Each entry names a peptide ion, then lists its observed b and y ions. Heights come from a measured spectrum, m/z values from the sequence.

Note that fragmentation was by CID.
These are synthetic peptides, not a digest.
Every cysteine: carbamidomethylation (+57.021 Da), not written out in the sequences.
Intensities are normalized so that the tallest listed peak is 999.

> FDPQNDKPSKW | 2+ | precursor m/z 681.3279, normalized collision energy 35
(488.214, 30) [b4]; (517.277, 50) [y4]; (550.280, 999) [y9++]; (579.283, 60) [b10++]; (602.257, 10) [b5]; (607.794, 50) [y10++]; (645.372, 80) [y5]; (717.284, 20) [b6]
(760.399, 10) [y6]; (845.379, 10) [b7]; (874.442, 30) [y7]; (1029.464, 10) [b9]; (1099.553, 20) [y9]

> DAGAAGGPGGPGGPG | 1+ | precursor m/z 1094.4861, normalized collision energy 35
(384.188, 148) [y5]; (441.209, 111) [y6]; (498.231, 25) [y7]; (595.283, 938) [y8]; (652.305, 382) [y9]; (654.284, 49) [b9]; (709.326, 629) [y10]; (711.306, 382) [b10]
(780.363, 407) [y11]; (808.358, 37) [b11]; (851.401, 111) [y12]; (865.380, 222) [b12]; (908.422, 345) [y13]; (922.401, 999) [b13]; (979.459, 49) [y14]; (1019.454, 62) [b14]

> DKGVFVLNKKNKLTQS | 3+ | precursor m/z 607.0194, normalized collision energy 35
(244.129, 40) [b2]; (301.151, 10) [b3]; (400.219, 40) [b4]; (409.740, 30) [y7++]; (448.240, 10) [y4]; (473.788, 30) [y8++]; (501.293, 10) [b9++]; (530.809, 20) [y9++]
(547.287, 10) [b5]; (565.340, 40) [b10++]; (576.335, 30) [y5]; (587.351, 50) [y10++]; (636.885, 40) [y11++]; (646.356, 30) [b6]; (686.409, 20) [b12++]; (690.378, 50) [y6]
(710.420, 340) [y12++]; (742.951, 40) [b13++]; (759.440, 20) [b7]; (759.954, 130) [y13++]; (788.464, 999) [y14++]; (793.475, 40) [b14++]; (818.473, 40) [y7]; (857.504, 40) [b15++]
(1001.578, 10) [b9]

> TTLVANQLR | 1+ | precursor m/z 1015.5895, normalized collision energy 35
(288.203, 46) [y2]; (316.187, 70) [b3]; (415.255, 186) [b4]; (416.262, 232) [y3]; (486.292, 395) [b5]; (530.305, 197) [y4]; (600.335, 244) [b6]; (601.342, 441) [y5]
(700.410, 256) [y6]; (728.394, 999) [b7]; (813.494, 801) [y7]; (841.478, 662) [b8]; (914.542, 488) [y8]

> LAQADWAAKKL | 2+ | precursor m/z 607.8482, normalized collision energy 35
(185.128, 24) [b2]; (260.197, 108) [y2]; (313.187, 60) [b3]; (384.224, 48) [b4]; (388.292, 72) [y3]; (416.240, 24) [y7++]; (451.758, 24) [y8++]; (459.329, 746) [y4]
(478.253, 96) [b9++]; (499.251, 397) [b5]; (515.788, 217) [y9++]; (530.366, 108) [y5]; (542.301, 999) [b10++]; (551.306, 662) [y10++]; (685.330, 48) [b6]; (716.445, 409) [y6]
(756.367, 120) [b7]; (827.405, 132) [b8]; (831.472, 144) [y7]; (902.509, 217) [y8]; (955.500, 301) [b9]; (1030.568, 60) [y9]; (1083.595, 96) [b10]; (1101.605, 24) [y10]

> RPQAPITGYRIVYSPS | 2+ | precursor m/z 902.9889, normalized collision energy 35
(290.135, 48) [y3]; (382.220, 95) [b3]; (411.235, 63) [b8++]; (453.257, 127) [b4]; (492.761, 48) [y8++]; (492.767, 48) [b9++]; (550.310, 32) [b5]; (552.266, 63) [y5]
(570.817, 444) [b10++]; (627.359, 238) [b11++]; (628.338, 79) [y11++]; (663.394, 143) [b6]; (665.350, 79) [y6]; (676.864, 159) [y12++]; (712.383, 63) [y13++]; (758.425, 412) [b13++]
(764.441, 111) [b7]; (776.412, 32) [y14++]; (801.941, 999) [b14++]; (821.452, 301) [y7]; (824.938, 79) [y15++]; (850.468, 729) [b15++]; (984.526, 206) [b9]; (1041.536, 79) [y9]
(1140.627, 32) [b10]; (1142.584, 79) [y10]; (1255.668, 32) [y11]; (1352.780, 444) [b12]; (1423.758, 206) [y13]; (1551.817, 111) [y14]; (1602.875, 16) [b14]; (1648.869, 476) [y15]

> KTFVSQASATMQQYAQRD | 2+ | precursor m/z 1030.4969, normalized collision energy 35
(377.218, 20) [b3]; (418.204, 80) [y3]; (476.287, 90) [b4]; (489.242, 220) [y4]; (511.269, 20) [b10++]; (563.319, 70) [b5]; (570.759, 20) [y9++]; (606.277, 10) [y10++]
(640.819, 10) [b12++]; (649.793, 20) [y11++]; (652.305, 330) [y5]; (685.312, 30) [y12++]; (691.377, 110) [b6]; (704.848, 50) [b13++]; (749.341, 20) [y13++]; (762.414, 310) [b7]
(780.363, 270) [y6]; (786.380, 30) [b14++]; (792.857, 60) [y14++]; (842.391, 40) [y15++]; (849.446, 170) [b8]; (885.928, 10) [b16++]; (908.422, 410) [y7]; (915.926, 180) [y16++]
(920.484, 260) [b9]; (963.978, 919) [b17++]; (966.449, 250) [y17++]; (1021.531, 619) [b10]; (1039.463, 380) [y8]; (1140.510, 769) [y9]; (1152.572, 140) [b11]; (1211.547, 519) [y10]
(1280.630, 210) [b12]; (1298.579, 999) [y11]; (1369.616, 709) [y12]; (1408.689, 120) [b13]; (1497.675, 230) [y13]; (1571.752, 160) [b14]; (1584.707, 619) [y14]; (1642.789, 110) [b15]
(1683.776, 120) [y15]; (1770.848, 30) [b16]; (1830.844, 80) [y16]; (1931.892, 20) [y17]

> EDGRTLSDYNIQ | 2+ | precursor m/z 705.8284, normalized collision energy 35
(260.160, 180) [y2]; (374.203, 100) [y3]; (458.199, 40) [b4]; (519.230, 20) [b9++]; (537.267, 140) [y4]; (555.283, 10) [y9++]; (559.247, 90) [b5]; (576.252, 300) [b10++]
(583.794, 40) [y10++]; (632.794, 999) [b11++]; (641.307, 40) [y11++]; (652.294, 70) [y5]; (672.331, 240) [b6]; (739.326, 120) [y6]; (759.363, 120) [b7]; (852.410, 30) [y7]
(874.390, 220) [b8]; (953.457, 30) [y8]; (1037.453, 250) [b9]; (1151.496, 360) [b10]; (1166.580, 20) [y10]; (1264.580, 869) [b11]

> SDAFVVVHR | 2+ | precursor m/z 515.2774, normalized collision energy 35
(175.119, 160) [y1]; (203.066, 120) [b2]; (255.661, 30) [y4++]; (274.103, 370) [b3]; (305.195, 90) [y5++]; (312.178, 240) [y2]; (378.729, 210) [y6++]; (411.246, 569) [y3]
(414.248, 829) [y7++]; (421.172, 350) [b4]; (428.222, 40) [b8++]; (471.761, 110) [y8++]; (510.315, 390) [y4]; (520.240, 60) [b5]; (609.383, 999) [y5]; (619.309, 150) [b6]
(718.377, 50) [b7]; (756.452, 350) [y6]; (827.489, 130) [y7]; (855.436, 130) [b8]

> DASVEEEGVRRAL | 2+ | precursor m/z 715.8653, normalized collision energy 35
(274.103, 79) [b3]; (336.219, 412) [y6++]; (359.240, 206) [y3]; (373.172, 48) [b4]; (400.741, 650) [y7++]; (465.262, 999) [y8++]; (502.214, 48) [b5]; (515.341, 48) [y4]
(529.783, 48) [y9++]; (579.317, 159) [y10++]; (614.410, 476) [y5]; (622.833, 396) [y11++]; (631.257, 63) [b6]; (650.318, 333) [b12++]; (658.352, 95) [y12++]; (671.431, 587) [y6]
(760.300, 48) [b7]; (800.474, 174) [y7]; (817.321, 32) [b8]; (916.389, 32) [b9]; (929.516, 79) [y8]; (1058.559, 48) [y9]; (1072.491, 143) [b10]; (1228.592, 48) [b11]

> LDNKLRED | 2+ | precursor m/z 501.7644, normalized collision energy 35
(229.118, 30) [b2]; (330.687, 30) [y5++]; (343.161, 20) [b3]; (370.724, 50) [b6++]; (387.709, 999) [y6++]; (419.188, 130) [y3]; (435.246, 250) [b7++]; (445.222, 180) [y7++]
(471.256, 60) [b4]; (532.273, 300) [y4]; (584.340, 40) [b5]; (660.367, 60) [y5]; (740.441, 40) [b6]; (774.410, 80) [y6]; (889.437, 20) [y7]

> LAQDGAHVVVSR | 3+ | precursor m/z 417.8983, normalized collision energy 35
(185.128, 250) [b2]; (313.187, 40) [b3]; (347.169, 40) [b7++]; (348.711, 70) [y6++]; (361.219, 50) [y3]; (384.230, 20) [y7++]; (396.704, 40) [b8++]; (412.741, 40) [y8++]
(428.214, 30) [b4]; (446.238, 20) [b9++]; (460.288, 70) [y4]; (470.254, 450) [y9++]; (485.235, 10) [b5]; (534.283, 999) [y10++]; (559.356, 30) [y5]; (569.802, 699) [y11++]